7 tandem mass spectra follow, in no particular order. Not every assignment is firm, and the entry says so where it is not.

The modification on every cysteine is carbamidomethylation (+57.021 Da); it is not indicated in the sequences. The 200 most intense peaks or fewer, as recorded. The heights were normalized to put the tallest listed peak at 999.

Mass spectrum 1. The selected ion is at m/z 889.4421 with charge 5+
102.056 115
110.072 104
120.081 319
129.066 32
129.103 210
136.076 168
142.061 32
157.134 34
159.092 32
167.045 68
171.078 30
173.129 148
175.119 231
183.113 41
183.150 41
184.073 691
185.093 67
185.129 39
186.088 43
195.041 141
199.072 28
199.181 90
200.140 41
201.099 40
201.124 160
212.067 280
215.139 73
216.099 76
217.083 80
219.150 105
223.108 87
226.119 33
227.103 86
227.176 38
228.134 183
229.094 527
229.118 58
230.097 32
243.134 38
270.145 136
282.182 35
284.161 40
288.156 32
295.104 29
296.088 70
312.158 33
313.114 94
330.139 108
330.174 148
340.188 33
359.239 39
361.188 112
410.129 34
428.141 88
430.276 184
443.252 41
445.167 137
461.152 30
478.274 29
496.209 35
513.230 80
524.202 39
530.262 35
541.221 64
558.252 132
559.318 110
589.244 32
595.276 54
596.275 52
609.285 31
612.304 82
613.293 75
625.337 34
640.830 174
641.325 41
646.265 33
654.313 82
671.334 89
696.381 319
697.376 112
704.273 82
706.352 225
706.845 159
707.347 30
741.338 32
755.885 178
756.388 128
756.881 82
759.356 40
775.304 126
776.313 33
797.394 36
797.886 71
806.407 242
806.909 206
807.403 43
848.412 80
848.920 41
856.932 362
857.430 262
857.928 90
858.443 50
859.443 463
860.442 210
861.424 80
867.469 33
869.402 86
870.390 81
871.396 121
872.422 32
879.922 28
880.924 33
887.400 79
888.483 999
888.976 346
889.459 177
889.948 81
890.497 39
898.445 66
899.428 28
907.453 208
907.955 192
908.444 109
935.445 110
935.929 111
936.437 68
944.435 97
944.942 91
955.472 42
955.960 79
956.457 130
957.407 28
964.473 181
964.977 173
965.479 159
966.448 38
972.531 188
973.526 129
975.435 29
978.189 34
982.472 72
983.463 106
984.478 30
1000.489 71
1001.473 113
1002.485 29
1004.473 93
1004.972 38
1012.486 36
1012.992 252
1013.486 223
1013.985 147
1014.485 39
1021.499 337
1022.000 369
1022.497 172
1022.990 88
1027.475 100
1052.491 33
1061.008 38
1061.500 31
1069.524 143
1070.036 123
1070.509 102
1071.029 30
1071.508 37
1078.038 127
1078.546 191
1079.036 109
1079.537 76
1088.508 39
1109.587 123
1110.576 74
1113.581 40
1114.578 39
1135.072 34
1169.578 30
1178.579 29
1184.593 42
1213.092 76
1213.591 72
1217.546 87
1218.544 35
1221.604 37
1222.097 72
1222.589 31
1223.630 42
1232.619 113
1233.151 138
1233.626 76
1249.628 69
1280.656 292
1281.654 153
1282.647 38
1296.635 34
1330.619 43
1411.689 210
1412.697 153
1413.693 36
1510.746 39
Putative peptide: not identified

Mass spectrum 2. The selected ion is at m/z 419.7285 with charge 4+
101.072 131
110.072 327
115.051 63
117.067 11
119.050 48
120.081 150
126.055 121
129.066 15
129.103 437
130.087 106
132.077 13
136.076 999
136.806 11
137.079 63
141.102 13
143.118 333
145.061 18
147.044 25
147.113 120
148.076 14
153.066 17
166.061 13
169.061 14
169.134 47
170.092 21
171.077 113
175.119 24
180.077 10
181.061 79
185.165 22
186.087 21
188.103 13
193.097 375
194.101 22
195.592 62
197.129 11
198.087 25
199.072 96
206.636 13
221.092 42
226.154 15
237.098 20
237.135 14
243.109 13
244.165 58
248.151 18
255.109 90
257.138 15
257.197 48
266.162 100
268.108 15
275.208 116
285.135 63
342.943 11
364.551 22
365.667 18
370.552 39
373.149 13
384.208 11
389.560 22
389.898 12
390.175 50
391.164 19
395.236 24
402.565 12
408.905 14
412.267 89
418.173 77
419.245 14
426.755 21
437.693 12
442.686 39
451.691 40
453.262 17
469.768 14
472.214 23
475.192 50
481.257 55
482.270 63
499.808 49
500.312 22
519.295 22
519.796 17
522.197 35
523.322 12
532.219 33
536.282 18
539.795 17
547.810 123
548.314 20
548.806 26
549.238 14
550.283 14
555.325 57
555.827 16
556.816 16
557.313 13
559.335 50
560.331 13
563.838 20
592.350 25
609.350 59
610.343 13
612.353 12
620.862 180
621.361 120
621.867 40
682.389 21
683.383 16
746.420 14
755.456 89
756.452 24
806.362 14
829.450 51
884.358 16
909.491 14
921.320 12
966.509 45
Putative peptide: unidentified

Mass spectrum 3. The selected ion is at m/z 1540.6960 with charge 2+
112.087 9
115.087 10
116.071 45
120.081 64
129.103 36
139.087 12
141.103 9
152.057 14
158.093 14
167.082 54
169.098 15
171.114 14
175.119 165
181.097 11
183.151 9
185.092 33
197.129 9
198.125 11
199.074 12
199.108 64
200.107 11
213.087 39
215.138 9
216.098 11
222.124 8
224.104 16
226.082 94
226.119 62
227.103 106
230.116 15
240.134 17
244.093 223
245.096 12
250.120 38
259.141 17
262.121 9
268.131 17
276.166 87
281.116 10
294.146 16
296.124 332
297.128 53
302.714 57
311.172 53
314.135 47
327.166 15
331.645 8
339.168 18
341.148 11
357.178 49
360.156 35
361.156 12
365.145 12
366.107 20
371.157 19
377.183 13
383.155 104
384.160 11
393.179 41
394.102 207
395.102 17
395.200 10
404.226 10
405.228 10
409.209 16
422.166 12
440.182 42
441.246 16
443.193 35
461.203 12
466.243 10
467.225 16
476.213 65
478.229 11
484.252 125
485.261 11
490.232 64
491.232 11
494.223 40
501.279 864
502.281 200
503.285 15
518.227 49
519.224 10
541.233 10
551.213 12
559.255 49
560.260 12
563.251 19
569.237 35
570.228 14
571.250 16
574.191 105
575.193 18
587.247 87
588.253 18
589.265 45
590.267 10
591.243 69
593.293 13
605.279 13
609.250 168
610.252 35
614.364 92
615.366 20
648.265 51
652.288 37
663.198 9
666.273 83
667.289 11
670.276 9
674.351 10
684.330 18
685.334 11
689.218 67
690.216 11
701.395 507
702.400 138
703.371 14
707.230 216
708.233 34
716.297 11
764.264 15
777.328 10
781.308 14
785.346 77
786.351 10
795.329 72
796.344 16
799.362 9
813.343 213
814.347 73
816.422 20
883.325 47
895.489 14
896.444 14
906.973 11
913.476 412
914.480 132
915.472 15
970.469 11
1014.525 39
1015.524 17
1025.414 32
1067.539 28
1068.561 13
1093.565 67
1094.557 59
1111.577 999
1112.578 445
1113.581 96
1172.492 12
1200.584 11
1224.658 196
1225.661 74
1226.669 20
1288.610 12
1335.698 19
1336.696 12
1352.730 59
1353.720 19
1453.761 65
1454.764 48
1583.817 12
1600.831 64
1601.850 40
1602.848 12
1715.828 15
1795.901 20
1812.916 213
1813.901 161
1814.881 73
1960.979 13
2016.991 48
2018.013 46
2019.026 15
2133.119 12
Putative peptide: none found

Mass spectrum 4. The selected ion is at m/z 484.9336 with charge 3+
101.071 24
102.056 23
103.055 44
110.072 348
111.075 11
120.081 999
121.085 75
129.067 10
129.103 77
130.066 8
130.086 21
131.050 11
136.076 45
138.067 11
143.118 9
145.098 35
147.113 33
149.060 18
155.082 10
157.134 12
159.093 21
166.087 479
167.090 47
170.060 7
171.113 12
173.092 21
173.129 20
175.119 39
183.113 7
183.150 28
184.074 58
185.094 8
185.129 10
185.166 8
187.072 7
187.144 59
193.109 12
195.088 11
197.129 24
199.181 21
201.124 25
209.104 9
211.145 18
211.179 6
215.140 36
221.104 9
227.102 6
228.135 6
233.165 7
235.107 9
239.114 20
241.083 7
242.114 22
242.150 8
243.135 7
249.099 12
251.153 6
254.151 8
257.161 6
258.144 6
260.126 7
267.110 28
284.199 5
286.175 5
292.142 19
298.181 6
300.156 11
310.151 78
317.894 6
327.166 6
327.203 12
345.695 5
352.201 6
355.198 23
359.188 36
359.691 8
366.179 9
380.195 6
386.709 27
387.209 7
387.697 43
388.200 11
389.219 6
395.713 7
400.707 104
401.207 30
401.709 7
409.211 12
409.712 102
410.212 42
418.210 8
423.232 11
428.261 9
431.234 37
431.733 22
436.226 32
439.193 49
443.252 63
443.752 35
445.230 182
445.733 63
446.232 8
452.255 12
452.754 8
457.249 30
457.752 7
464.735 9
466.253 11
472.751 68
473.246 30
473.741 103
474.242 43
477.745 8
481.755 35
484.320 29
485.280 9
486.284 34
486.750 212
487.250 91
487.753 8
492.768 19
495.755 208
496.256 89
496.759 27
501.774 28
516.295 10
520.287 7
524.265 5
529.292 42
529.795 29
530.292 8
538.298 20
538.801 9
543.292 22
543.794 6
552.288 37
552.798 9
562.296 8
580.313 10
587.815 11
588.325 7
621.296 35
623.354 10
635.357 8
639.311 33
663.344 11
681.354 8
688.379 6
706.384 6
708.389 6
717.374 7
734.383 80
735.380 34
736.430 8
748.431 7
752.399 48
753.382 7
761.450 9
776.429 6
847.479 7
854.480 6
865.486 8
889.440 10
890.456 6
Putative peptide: none found

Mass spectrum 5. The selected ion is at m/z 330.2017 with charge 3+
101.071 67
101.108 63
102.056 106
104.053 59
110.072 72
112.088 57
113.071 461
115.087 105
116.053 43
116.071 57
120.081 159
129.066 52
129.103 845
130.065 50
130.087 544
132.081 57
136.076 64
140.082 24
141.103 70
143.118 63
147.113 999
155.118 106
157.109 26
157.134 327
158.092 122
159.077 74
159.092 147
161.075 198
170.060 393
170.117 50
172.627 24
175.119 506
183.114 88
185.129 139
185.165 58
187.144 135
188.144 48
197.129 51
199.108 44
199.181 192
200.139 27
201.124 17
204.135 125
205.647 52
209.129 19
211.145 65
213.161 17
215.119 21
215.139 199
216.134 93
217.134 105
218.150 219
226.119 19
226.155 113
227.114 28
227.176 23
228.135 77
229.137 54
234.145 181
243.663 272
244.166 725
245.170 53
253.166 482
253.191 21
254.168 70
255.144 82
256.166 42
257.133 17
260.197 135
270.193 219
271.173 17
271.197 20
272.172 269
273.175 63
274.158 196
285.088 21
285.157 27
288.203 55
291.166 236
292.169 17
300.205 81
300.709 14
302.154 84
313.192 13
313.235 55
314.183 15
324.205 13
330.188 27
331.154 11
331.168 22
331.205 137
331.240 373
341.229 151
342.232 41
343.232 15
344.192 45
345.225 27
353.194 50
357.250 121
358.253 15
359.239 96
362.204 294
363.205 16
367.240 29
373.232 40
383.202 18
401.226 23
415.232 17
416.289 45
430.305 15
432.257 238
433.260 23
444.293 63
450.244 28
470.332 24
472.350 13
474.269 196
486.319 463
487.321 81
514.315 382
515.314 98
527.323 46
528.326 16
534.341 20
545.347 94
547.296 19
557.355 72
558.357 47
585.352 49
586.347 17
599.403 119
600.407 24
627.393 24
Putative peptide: IRPFLAGSK, probability 0.98
Modified residues: none | Calculated monoisotopic mass: 987.5866 Da | Residues the ladder does not order: I1-R2, P3-F4
Fragment matches: 101.108 imm(K); 112.088 imm(R-NH3); 120.081 imm(F); 129.103 y1-H2O; 130.087 y1-NH3; 147.113 y1; 175.119 b3-H2O 2+; 216.134 y2-H2O; 234.145 y2; 253.166 b2-NH3; 254.168 b2-NH3 M+1; 270.193 b2; 271.197 b2 M+1; 291.166 y3; 292.169 y3 M+1; 344.192 y4-H2O; 362.204 y4; 363.205 y4 M+1; 486.319 a4; 487.321 a4 M+1; 514.315 b4; 515.314 b4 M+1; 599.403 a5; 600.407 a5 M+1; 627.393 b5

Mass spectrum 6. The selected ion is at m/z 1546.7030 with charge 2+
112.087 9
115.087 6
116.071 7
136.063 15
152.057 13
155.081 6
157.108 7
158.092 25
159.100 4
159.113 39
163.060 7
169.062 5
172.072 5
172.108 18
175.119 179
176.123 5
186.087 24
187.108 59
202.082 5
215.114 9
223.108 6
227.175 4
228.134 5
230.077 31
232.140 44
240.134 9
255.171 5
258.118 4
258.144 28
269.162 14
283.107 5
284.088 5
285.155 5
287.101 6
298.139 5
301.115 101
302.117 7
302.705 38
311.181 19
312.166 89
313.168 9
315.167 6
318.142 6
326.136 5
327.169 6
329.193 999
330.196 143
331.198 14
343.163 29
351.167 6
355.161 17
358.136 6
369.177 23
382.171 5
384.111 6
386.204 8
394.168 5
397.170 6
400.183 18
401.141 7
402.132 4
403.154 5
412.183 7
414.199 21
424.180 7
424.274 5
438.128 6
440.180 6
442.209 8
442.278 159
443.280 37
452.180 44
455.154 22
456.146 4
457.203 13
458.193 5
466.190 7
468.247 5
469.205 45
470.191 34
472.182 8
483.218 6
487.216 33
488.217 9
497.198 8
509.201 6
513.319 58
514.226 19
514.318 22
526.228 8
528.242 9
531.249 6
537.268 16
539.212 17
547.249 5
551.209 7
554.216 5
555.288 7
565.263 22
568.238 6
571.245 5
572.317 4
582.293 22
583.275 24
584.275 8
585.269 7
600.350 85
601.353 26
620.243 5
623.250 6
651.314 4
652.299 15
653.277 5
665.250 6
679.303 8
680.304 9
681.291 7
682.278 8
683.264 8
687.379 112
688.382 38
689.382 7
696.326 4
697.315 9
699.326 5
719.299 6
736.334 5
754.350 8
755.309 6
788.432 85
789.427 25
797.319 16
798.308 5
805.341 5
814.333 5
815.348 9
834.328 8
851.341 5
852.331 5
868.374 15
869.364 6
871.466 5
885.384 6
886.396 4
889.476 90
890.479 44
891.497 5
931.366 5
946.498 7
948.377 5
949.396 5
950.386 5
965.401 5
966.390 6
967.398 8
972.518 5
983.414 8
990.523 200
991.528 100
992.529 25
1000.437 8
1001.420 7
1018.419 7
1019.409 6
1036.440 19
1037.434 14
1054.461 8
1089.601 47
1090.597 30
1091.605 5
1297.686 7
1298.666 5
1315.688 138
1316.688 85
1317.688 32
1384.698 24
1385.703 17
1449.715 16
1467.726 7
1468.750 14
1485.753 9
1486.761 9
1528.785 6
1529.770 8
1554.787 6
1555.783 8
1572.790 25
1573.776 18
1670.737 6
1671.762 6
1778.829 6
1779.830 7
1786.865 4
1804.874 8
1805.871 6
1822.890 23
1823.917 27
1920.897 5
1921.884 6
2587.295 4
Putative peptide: no peptide assigned

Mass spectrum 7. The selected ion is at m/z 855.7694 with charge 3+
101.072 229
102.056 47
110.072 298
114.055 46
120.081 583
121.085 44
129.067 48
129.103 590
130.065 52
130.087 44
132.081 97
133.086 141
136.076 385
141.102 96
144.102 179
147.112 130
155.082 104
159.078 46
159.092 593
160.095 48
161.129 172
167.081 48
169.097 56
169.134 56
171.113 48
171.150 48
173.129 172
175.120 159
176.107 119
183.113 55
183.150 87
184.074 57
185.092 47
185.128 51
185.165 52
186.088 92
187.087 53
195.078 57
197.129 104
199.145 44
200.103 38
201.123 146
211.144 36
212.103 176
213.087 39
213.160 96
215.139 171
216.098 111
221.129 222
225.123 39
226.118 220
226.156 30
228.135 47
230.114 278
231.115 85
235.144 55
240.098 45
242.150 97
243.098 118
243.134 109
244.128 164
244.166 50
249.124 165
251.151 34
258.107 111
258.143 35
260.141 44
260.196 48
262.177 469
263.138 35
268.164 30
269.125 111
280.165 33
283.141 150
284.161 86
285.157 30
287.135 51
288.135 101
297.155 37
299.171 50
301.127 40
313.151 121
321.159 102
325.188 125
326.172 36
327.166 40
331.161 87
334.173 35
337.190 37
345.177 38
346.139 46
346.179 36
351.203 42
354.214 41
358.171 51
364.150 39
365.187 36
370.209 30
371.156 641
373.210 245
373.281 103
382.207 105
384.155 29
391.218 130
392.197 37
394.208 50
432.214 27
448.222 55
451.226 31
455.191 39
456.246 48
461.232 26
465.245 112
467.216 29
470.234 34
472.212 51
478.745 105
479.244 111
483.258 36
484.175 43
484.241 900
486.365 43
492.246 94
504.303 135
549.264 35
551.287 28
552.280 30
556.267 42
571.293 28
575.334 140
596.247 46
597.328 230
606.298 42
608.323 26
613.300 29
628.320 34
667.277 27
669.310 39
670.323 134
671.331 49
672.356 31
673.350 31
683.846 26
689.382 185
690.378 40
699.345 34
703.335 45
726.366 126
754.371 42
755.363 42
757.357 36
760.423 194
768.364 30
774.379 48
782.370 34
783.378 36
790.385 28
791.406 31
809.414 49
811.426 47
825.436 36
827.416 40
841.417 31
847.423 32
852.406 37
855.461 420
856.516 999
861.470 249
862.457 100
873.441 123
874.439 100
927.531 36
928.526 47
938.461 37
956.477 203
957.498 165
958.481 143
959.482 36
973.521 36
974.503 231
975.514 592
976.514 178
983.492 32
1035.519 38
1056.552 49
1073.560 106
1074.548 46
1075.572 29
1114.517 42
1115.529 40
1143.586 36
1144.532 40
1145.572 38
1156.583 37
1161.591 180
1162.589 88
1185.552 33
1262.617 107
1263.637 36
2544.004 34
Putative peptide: none found

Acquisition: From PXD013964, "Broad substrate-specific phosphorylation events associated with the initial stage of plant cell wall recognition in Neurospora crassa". The sample analysed here came from Neurospora crassa. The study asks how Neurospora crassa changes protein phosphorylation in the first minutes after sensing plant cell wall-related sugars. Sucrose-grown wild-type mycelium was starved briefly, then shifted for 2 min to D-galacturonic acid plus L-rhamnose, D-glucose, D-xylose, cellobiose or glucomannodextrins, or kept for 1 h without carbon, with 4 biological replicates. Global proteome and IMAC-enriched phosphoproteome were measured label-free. The proteins were cleaved with trypsin. MS used: Q Exactive.